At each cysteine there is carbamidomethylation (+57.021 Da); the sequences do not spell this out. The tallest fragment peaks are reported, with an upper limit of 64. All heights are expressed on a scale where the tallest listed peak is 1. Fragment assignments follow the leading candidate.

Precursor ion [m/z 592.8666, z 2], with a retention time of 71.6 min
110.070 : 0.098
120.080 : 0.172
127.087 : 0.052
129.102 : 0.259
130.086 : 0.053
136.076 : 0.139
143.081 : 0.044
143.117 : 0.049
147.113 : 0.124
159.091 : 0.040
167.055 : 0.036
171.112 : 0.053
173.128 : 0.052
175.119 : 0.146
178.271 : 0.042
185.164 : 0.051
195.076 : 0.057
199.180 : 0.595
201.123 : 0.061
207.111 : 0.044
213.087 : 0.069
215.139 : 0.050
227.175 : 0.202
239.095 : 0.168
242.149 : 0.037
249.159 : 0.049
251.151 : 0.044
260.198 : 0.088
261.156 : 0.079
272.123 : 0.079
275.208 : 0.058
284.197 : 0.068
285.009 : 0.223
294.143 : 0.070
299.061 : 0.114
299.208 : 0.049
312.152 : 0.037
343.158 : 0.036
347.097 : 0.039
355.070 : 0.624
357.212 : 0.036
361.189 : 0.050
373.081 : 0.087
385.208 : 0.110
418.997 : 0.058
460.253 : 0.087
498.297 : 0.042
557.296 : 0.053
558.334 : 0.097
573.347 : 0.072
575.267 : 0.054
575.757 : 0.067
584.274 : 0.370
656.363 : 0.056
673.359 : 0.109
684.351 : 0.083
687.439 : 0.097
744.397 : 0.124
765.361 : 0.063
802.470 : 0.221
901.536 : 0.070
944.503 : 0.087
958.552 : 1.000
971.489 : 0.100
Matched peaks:
129.102	y1-H2O
130.086	y1-NH3
147.113	y1
199.180	a2
227.175	b2
272.123	internal GVD
275.208	y2
284.197	b3
299.208	internal GLK
385.208	internal IGVD
498.297	b5
687.439	y6
802.470	y7
901.536	y8
958.552	y9
Putative peptide: LIGVDLEGLKK (99%)
Mods: none
Elemental formula: C54H97N13O16
Theoretical neutral mass: 1183.7176 Da
Precursor error: +0.9 ppm
Matched intensity: 40%
Bonds covered: 6 of 10
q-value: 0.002
Measured neutral mass: 1183.719 Da
Order taken from the database: L6-L9

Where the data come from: Recorded for this sample: organism: Cuerna striata; material: spermatostyles (pooled from several males); extract: SDS-PAGE gel slice, in-gel tryptic digest; fraction: gel slice 3. The protein sample was treated with trypsin for digestion. Spectrometer: Orbitrap Fusion Lumos.